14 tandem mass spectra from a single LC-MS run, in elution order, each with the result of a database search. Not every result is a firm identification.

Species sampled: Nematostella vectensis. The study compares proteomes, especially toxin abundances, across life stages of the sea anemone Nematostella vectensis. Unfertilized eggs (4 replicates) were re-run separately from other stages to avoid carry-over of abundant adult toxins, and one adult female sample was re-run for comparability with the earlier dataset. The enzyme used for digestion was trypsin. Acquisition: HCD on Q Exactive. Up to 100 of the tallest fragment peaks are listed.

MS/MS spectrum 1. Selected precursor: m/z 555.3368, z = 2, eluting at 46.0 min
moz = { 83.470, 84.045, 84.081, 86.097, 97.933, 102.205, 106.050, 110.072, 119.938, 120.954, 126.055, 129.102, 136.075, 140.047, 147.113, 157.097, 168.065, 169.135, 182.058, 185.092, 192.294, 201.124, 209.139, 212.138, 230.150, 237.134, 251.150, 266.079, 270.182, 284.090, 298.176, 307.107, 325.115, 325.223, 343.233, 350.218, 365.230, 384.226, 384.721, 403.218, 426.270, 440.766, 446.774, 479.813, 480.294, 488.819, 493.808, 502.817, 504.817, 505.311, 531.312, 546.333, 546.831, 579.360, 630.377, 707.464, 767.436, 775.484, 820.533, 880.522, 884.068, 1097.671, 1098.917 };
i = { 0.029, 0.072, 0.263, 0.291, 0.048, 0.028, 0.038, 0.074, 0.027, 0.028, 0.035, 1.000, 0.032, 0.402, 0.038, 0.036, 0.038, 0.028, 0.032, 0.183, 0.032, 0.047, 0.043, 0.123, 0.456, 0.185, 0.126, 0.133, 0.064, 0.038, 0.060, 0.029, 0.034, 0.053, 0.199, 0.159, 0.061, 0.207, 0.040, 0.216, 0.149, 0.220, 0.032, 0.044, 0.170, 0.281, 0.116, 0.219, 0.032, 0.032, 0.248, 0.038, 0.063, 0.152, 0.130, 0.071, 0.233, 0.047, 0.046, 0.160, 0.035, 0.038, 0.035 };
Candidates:
#1 TKLHVKPSIS - very strong, 99%
Monoisotopic mass: 1108.6604 Da | Precursor error: -1.3 ppm | Share of listed intensity explained: 63% | Specificity: one end was not made by the enzyme
Peak identities: imm K-NH3 = 84.08, imm L/I = 86.10, y1 = 106.05, imm H = 110.07, int PS-CO = 157.10, int PS = 185.09, y2-H2O = 201.12, int HV-CO = 209.14, b2-H2O = 212.14, b2 = 230.15, int HV = 237.13, int LH = 251.15, int PSI = 298.18, b3-H2O = 325.22, b3 = 343.23, int LHV = 350.22, int HVK = 365.23, y7++ = 384.23, y4 = 403.22, int KPSI = 426.27, y8++ = 440.77, b4 = 480.29, b9-H2O++ = 493.81, b9++ = 502.82, y9++ = 504.82, y5 = 531.31, prec-H2O++ = 546.33, prec-NH3++ = 546.83, b5 = 579.36, y6 = 630.38, b6 = 707.46, y7 = 767.44, y8 = 880.52

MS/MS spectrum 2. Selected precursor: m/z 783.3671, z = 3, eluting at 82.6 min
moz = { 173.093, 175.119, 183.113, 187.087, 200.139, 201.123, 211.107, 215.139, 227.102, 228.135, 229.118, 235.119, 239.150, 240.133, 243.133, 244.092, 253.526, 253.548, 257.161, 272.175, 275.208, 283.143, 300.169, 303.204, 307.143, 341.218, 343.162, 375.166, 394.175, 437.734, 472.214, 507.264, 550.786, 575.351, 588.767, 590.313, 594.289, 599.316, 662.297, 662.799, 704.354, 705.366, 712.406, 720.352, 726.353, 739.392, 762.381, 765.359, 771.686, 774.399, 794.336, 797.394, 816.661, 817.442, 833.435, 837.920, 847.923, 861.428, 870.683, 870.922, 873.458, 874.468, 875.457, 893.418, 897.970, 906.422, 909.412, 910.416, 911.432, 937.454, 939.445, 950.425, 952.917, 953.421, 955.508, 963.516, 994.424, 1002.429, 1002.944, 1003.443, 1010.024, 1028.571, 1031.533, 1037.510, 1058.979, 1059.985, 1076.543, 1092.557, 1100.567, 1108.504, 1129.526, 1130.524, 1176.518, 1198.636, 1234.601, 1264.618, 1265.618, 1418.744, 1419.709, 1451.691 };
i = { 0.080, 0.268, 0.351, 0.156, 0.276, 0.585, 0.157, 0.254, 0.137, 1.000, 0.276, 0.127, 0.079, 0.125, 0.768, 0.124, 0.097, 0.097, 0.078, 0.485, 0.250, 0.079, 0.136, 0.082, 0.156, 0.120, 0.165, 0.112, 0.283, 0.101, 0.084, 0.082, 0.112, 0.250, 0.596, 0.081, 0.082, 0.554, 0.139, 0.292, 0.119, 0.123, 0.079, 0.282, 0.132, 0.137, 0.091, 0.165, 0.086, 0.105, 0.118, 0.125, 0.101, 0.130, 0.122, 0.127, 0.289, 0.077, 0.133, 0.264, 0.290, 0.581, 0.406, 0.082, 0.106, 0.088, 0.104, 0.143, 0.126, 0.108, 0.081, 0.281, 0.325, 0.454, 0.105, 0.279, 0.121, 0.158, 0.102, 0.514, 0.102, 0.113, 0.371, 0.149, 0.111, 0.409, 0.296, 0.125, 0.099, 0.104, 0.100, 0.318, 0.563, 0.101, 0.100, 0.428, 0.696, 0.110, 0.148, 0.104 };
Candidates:
#1 LNLTSVQDREIC(+57.02)C(+57.02)YSISC(+57.02)K as its M+2 isotope - strong, 90%
Monoisotopic mass: 2345.0814 Da | Share of listed intensity explained: 19%
Peak identities: a2 = 200.14, b2-NH3 = 211.11, b2 = 228.14, y2 = 307.14, b3 = 341.22, y3 = 394.18, y4 = 507.26, y5 = 594.29, b7-NH3 = 739.39, y15++ = 952.92, y15++ isotope = 953.42, y16++ = 1003.44, y17++ = 1059.99

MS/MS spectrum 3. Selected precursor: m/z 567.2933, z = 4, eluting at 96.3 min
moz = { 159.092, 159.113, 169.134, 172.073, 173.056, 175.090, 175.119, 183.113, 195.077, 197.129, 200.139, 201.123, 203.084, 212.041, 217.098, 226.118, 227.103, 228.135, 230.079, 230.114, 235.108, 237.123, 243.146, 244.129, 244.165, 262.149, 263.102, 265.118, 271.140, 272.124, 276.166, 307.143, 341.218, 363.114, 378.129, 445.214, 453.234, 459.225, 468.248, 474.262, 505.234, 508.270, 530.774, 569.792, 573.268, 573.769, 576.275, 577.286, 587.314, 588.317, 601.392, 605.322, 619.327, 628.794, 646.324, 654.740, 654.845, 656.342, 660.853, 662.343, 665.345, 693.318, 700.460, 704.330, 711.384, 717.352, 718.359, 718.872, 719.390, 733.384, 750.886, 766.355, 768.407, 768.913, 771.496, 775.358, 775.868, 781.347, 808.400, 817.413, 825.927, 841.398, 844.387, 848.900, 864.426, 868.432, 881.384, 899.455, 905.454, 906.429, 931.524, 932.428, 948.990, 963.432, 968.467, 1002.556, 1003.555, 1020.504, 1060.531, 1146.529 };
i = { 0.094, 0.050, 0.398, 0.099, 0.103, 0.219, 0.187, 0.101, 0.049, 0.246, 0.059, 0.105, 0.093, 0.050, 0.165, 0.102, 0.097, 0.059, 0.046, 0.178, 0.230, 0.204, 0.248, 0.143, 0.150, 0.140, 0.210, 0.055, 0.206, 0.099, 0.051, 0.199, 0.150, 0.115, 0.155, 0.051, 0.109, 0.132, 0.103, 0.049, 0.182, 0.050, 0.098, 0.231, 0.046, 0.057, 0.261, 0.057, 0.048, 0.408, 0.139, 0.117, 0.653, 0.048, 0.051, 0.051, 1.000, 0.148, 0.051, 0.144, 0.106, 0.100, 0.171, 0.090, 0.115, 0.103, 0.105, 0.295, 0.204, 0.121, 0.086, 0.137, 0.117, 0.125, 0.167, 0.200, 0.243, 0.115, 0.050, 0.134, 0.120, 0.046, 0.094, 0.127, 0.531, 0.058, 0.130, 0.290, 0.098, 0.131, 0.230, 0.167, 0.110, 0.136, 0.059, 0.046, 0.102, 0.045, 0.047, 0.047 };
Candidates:
#1 N(+0.98)GVPVFDNLAVNRPC(+57.02)VNGPPK as its M+1 isotope - strong, 90%
Monoisotopic mass: 2264.1372 Da | Share of listed intensity explained: 29%
Peak identities: b2 = 173.06, a3 = 244.13, y2 = 244.17, int VNG = 271.14, b3 = 272.12, y3 = 341.22, int PVFD = 459.23, b5 = 468.25, y10++ = 569.79, int PVFDN = 573.27, y11++ = 619.33, y12++ = 654.85, y18+++ = 665.35, y13++ = 711.38, y14++ = 768.41, y14++ isotope = 768.91, y15-NH3++ = 817.41, y15++ = 825.93, b8 = 844.39, y8 = 868.43, y16++ = 899.46, y17++ = 948.99

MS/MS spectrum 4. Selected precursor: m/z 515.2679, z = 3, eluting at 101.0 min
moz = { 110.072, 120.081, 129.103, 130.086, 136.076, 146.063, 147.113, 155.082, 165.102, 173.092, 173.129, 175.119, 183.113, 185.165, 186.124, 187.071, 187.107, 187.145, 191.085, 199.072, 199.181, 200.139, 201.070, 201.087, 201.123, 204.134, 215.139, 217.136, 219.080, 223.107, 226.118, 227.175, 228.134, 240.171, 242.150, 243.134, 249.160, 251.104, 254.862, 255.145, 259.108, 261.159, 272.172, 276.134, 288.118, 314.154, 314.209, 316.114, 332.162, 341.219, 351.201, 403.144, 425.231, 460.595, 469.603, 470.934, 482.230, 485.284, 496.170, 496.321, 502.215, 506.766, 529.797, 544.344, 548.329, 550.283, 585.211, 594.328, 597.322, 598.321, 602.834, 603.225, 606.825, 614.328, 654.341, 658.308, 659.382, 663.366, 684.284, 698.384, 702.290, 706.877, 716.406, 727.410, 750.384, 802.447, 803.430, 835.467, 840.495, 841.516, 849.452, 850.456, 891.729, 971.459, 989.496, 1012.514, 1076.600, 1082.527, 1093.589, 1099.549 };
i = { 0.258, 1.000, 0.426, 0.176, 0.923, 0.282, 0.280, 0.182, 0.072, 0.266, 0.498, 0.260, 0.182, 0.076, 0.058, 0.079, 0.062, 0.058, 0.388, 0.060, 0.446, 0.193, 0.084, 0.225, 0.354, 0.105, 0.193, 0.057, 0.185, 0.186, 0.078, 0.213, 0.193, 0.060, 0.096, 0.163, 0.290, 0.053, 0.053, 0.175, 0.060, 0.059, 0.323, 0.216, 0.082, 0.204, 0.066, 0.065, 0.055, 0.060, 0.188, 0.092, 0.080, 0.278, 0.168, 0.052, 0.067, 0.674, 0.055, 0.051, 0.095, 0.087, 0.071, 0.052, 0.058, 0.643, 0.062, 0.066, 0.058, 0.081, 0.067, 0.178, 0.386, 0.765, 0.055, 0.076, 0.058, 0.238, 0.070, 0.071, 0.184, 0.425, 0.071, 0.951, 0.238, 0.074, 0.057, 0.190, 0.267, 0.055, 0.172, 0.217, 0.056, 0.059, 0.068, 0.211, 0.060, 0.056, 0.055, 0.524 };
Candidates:
#1 MSLLSYVNREFGK - very strong, 99%
Monoisotopic mass: 1542.7864 Da | Precursor error: -3.0 ppm | Share of listed intensity explained: 38% | Specificity: one end was not made by the enzyme
Peak identities: imm F = 120.08, y1-H2O = 129.10, y1-NH3 = 130.09, imm Y = 136.08, y1 = 147.11, y2-H2O = 186.12, y2-NH3 = 187.11, a2 = 191.09, b2-H2O = 201.07, y2 = 204.13, b2 = 219.08, b3-H2O = 314.15, int SLL = 314.21, b3 = 332.16, y3 = 351.20, y7++ = 425.23, y8++ = 506.77, y9++ = 550.28, y10++ = 606.83, y11++ = 663.37, y12++ = 706.88, y6 = 750.38, y7 = 849.45, y8 = 1012.51, y9-NH3 = 1082.53, y9 = 1099.55

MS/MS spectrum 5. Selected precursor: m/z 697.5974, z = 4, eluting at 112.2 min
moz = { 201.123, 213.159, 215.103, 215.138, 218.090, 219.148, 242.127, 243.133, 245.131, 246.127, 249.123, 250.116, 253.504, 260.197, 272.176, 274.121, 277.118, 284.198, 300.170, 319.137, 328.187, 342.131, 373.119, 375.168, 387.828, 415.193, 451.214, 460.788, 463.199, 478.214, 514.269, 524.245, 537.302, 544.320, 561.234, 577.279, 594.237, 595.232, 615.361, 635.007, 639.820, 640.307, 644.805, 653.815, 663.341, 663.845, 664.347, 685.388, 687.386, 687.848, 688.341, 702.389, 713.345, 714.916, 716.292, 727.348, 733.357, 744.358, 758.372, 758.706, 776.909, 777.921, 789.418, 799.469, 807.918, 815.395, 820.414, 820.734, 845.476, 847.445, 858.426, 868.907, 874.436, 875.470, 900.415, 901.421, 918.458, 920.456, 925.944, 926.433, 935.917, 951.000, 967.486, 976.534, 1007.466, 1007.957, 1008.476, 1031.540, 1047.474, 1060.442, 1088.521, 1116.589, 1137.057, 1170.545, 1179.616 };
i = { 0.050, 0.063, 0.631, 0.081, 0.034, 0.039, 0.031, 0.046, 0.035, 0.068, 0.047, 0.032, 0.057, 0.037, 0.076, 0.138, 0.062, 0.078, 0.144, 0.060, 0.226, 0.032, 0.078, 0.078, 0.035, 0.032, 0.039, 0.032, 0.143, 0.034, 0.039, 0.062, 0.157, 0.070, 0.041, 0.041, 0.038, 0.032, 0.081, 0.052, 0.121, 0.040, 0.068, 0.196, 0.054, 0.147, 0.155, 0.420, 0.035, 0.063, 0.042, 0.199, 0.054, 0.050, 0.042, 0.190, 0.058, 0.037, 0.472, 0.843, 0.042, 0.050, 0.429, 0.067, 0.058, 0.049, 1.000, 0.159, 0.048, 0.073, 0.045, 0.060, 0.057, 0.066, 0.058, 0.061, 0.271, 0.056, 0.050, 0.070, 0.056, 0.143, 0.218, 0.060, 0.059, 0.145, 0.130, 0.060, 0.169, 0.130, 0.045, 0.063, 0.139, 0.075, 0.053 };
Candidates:
#1 DVLWPC(+57.02)DPDRTIITHFPADNYIK as its M+1 isotope - strong, 90%
Monoisotopic mass: 2785.3534 Da | Share of listed intensity explained: 38%
Peak identities: b2 = 215.10, y2 = 260.20, b3 = 328.19, int PC(+57.02)D = 373.12, b4 = 514.27, y4 = 537.30, int PADNY = 561.23, y19+++ = 758.37, y19+++ isotope = 758.71, y7 = 820.41, y16++ = 951.00, y8 = 967.49, y18++ = 1088.52, y19++ = 1137.06

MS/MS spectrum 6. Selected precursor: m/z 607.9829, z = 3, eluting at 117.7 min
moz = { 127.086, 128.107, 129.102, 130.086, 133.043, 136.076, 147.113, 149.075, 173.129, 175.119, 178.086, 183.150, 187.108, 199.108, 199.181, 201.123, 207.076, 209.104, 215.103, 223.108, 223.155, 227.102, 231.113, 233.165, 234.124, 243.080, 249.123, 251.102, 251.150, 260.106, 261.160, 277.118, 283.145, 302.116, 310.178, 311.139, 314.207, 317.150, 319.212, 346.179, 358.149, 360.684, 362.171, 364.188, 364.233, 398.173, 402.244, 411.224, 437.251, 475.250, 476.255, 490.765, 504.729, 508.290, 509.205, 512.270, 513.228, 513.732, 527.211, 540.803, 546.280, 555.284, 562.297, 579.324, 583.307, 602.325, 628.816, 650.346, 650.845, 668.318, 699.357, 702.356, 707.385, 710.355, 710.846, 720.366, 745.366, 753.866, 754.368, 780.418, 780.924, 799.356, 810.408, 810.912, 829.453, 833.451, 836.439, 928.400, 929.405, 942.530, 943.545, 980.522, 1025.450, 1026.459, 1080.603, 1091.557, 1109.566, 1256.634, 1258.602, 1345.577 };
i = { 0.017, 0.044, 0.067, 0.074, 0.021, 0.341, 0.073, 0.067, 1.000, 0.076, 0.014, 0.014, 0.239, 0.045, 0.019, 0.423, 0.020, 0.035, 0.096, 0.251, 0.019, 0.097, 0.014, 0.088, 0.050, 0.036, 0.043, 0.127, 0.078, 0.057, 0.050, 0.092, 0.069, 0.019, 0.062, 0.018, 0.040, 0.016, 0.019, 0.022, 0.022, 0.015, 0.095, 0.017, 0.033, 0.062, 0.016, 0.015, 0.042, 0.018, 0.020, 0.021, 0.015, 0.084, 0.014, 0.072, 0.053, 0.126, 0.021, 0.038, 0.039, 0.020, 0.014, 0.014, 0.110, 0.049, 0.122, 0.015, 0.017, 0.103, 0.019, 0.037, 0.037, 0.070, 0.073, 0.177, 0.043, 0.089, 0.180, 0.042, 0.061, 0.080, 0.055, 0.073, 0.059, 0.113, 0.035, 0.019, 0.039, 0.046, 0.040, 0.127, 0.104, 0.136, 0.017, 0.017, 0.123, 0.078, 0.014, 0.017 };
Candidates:
#1 SLISYFEFLHATTYK as its M+2 isotope - very strong, 99%
Monoisotopic mass: 1818.9192 Da | Share of listed intensity explained: 64%
Peak identities: y1-H2O = 129.10, y1-NH3 = 130.09, imm Y = 136.08, y1 = 147.11, a2 = 173.13, b2 = 201.12, int HA = 209.10, int SY-CO = 223.11, int LH-CO = 223.16, int FL-CO = 233.17, int FE-CO = 249.12, int SY = 251.10, int LH = 251.15, int FL = 261.16, int FE = 277.12, int YF-CO = 283.15, y2 = 310.18, int YF = 311.14, b3 = 314.21, int ISY-H2O = 346.18, y6++ = 360.68, int ISY = 364.19, int SYF = 398.17, y3 = 411.22, y8++ = 490.77, y4 = 512.27, int SYFE = 527.21, y9-H2O++ = 546.28, y9++ = 555.28, y5 = 583.31, y10++ = 628.82, y6-H2O = 702.36, y11++ = 710.36, y6 = 720.37, y12++ = 753.87, y12++ isotope = 754.37, y13++ = 810.41, y13++ isotope = 810.91, y7 = 833.45, y8 = 980.52, y9-H2O = 1091.56, y9 = 1109.57, y10 = 1256.63

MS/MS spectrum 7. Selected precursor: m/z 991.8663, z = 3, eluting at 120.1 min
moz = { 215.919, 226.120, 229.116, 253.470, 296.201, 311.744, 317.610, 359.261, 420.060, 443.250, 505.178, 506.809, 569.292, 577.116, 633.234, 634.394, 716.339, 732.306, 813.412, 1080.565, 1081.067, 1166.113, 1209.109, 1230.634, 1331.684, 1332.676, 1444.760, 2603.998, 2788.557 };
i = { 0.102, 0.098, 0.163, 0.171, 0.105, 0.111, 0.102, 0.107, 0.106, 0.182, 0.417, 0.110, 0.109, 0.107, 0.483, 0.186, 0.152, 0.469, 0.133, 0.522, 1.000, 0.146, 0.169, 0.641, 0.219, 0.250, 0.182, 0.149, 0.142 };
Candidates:
#1 LTVELSGLPVDQYLLTPGDKDITSGNVK as its M+1 isotope - weak, 55%
Peak identities: b3-H2O = 296.20, b4 = 443.25, y20++ = 1080.57, y20++ isotope = 1081.07, y12 = 1230.63, y13 = 1331.68, y13 isotope = 1332.68, y14 = 1444.76

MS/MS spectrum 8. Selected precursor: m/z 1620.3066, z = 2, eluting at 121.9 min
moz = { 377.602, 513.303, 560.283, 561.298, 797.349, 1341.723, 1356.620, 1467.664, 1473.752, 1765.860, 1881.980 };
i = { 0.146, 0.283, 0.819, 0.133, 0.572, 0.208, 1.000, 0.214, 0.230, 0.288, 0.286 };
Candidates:
#1 KLVGDPNLEFVEMPALQPPEVQMDPNMAK as its M+2 isotope - weak, 60%
Peak identities: b5 = 513.30, y5 = 560.28, b12 = 1341.72, y12 = 1356.62, y13-NH3 = 1467.66, y16 = 1765.86, b17 = 1881.98

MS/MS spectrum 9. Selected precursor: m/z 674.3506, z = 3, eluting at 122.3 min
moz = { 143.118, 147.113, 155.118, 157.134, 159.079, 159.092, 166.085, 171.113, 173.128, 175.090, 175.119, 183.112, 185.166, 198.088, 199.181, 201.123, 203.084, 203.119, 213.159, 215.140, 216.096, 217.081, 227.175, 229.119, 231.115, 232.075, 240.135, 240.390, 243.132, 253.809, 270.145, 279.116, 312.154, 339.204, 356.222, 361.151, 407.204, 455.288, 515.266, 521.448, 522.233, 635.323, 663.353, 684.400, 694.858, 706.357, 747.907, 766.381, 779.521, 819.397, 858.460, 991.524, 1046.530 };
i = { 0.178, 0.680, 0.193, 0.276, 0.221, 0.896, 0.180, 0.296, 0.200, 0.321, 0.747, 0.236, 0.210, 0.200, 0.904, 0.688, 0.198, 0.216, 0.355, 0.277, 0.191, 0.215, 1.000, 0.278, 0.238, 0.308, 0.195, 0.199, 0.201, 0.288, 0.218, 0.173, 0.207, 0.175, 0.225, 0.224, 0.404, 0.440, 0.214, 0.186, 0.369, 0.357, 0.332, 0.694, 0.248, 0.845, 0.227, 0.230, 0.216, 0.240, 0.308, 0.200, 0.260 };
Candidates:
#1 IIEVISSIADGSEALDMTR as its M+1 isotope - strong, 90%
Monoisotopic mass: 2019.0194 Da | Share of listed intensity explained: 30%
Peak identities: y1 = 175.12, a2 = 199.18, b2 = 227.18, b3 = 356.22, y3 = 407.20, b4 = 455.29, y4 = 522.23, y5 = 635.32, y6 = 706.36

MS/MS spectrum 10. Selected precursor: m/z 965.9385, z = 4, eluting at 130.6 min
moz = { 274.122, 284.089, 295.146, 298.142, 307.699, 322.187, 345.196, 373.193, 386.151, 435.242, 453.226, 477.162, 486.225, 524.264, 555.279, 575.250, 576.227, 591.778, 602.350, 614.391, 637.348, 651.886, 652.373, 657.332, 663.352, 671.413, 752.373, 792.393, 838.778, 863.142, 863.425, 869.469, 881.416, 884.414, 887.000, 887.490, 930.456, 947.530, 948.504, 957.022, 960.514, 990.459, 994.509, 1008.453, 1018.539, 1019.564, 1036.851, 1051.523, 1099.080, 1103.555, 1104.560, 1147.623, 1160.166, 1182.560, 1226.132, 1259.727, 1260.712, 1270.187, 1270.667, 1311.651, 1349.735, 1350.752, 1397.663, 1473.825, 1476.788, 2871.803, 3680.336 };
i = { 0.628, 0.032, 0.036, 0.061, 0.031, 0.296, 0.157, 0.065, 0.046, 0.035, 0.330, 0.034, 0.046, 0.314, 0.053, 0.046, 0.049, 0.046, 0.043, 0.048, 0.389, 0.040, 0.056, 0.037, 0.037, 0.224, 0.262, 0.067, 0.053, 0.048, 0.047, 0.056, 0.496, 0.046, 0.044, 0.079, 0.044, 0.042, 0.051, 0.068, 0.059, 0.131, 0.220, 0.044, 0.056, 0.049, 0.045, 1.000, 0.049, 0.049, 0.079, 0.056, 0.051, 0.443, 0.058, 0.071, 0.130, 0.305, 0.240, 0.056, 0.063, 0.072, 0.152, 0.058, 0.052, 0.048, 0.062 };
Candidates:
#1 MAAVSDSTINIMGSHVGC(+57.02)SIGEDGASQMGLEDLAMFR as its M+3 isotope - strong, 90%
Monoisotopic mass: 3856.7199 Da | Share of listed intensity explained: 62%
Peak identities: b3 = 274.12, y2 = 322.19, a4 = 345.20, b4 = 373.19, y3 = 453.23, y4 = 524.26, b6 = 575.25, y10++ = 591.78, y5 = 637.35, y6 = 752.37, y7 = 881.42, b10 = 990.46, y8 = 994.51, y9 = 1051.52, b11 = 1103.56, b11 isotope = 1104.56, y10 = 1182.56, y12 = 1397.66

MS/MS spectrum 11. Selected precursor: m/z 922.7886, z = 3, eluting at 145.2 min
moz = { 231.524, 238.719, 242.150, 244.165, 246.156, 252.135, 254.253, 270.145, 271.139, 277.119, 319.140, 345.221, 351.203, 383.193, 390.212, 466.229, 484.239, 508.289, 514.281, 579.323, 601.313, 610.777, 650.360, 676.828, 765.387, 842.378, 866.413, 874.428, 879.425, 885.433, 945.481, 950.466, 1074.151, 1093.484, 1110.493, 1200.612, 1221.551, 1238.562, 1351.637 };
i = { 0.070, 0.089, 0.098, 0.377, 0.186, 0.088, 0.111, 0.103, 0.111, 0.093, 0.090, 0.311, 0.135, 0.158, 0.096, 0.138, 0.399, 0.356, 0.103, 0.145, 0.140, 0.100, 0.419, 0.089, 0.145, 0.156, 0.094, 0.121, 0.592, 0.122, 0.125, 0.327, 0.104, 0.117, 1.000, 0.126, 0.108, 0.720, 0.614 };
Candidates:
#1 VDPATVDSVIFGNVLQC(+57.02)ANDAAYVAR as its M+1 isotope - strong, 85%
#2 VDPATVDSVIFGN(+0.98)VLQC(+57.02)ANDAAYVAR - very weak, 10%
Monoisotopic mass: 2764.3490 Da | Share of listed intensity explained: 72%
Peak identities (best match): int LQ = 242.15, y2 = 246.16, int PAT-H2O = 252.14, int PAT = 270.15, int GNV = 271.14, int FGN = 319.14, y3 = 345.22, b4 = 383.19, b5-H2O = 466.23, b5 = 484.24, y4 = 508.29, y5 = 579.32, y11-H2O++ = 610.78, y6 = 650.36, y7 = 765.39, y8 = 879.43, y9 = 950.47, y10 = 1110.49, y11 = 1238.56, y12 = 1351.64

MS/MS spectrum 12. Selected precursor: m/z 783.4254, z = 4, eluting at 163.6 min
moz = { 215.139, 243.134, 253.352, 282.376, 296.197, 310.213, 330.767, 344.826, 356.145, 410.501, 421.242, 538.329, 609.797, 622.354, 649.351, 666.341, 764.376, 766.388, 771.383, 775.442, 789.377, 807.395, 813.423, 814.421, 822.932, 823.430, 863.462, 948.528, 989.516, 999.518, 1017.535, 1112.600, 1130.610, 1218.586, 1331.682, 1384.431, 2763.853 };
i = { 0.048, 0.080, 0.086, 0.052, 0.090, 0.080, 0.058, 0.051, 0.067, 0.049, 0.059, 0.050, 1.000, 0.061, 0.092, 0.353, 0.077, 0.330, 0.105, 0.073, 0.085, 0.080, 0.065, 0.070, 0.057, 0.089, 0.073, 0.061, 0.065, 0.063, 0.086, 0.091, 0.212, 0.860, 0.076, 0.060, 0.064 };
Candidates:
#1 FGSSVESLPLLLELLTVLPEEVDSHHLR as its M+1 isotope - strong, 90%
Monoisotopic mass: 3128.6758 Da | Share of listed intensity explained: 79%
Peak identities: int LT = 215.14, int LE = 243.13, int VLP = 310.21, int PEE = 356.15, y10++ = 609.80, y5 = 649.35, y11++ = 666.34, y6 = 764.38, y13++ = 766.39, b8-H2O = 789.38, b8 = 807.40, y14-NH3++ = 814.42, y14++ = 822.93, y14++ isotope = 823.43, y7 = 863.46, b10-H2O = 999.52, b10 = 1017.54, b11-H2O = 1112.60, b11 = 1130.61, y10 = 1218.59, y11 = 1331.68

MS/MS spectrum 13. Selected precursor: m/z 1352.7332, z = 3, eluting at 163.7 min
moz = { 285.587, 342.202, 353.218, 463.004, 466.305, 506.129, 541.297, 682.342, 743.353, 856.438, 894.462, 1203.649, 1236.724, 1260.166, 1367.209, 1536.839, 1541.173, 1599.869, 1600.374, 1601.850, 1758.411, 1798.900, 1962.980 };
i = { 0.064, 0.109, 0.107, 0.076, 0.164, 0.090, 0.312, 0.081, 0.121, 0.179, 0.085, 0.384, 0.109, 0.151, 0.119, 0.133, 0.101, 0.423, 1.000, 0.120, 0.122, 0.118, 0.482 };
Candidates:
#1 DLLQASDIPLAAIITPFAQIPAEEGYLPIVNHGASGPVR as its M+2 isotope - strong, 90%
Monoisotopic mass: 4053.1575 Da | Share of listed intensity explained: 78%
Peak identities: b3 = 342.20, int PLAA = 353.22, b5 = 541.30, b7 = 743.35, b8 = 856.44, y9 = 894.46, y12 = 1203.65, y24++ = 1260.17, y26++ = 1367.21, y15 = 1536.84, y31++ = 1599.87, y31++ isotope = 1600.37, y19 = 1962.98

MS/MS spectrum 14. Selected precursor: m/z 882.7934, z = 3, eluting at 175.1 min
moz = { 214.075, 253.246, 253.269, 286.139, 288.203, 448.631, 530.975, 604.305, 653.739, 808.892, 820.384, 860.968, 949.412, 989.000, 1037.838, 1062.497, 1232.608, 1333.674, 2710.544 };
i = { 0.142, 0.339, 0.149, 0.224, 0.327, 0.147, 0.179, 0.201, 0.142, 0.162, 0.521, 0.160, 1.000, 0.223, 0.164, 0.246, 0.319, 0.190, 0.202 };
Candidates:
#1 GVDNTATSVLQILTGLLESESNDLR as its M+1 isotope - strong, 90%
Monoisotopic mass: 2644.3556 Da | Share of listed intensity explained: 56%
Peak identities: y2 = 288.20, y5 = 604.31, y7 = 820.38, y8 = 949.41, y9 = 1062.50, y11 = 1232.61, y12 = 1333.67